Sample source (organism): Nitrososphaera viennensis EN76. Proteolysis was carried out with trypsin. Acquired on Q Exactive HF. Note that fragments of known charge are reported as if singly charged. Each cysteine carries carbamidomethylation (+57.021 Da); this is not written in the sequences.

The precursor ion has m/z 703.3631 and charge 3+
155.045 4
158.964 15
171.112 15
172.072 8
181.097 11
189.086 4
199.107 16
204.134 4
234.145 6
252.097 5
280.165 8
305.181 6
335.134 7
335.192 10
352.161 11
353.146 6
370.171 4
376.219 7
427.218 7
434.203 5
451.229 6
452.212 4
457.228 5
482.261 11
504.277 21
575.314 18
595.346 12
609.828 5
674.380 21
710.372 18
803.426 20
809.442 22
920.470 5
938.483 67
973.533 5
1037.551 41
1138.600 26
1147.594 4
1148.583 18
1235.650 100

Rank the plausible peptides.
1) STITTGLSEASSGIEVAGAATGK: 99%

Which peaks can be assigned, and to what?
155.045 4 unassigned
158.964 15 unassigned
171.112 15 unassigned
172.072 8 unassigned
181.097 11 unassigned
189.086 4 b2
199.107 16 unassigned
204.134 4 y2
234.145 6 unassigned
252.097 5 unassigned
280.165 8 unassigned
305.181 6 y3
335.134 7 unassigned
335.192 10 unassigned
352.161 11 unassigned
353.146 6 unassigned
370.171 4 unassigned
376.219 7 y4
427.218 7 unassigned
434.203 5 unassigned
451.229 6 unassigned
452.212 4 unassigned
457.228 5 unassigned
482.261 11 unassigned
504.277 21 y6
575.314 18 y7
595.346 12 unassigned
609.828 5 unassigned
674.380 21 unassigned
710.372 18 unassigned
803.426 20 y9
809.442 22 unassigned
920.470 5 unassigned
938.483 67 unassigned
973.533 5 y11
1037.551 41 unassigned
1138.600 26 unassigned
1147.594 4 y13
1148.583 18 unassigned
1235.650 100 unassigned

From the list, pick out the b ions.
b2.

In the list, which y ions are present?
y2, y3, y4, y6, y7, y9, y11 and y13.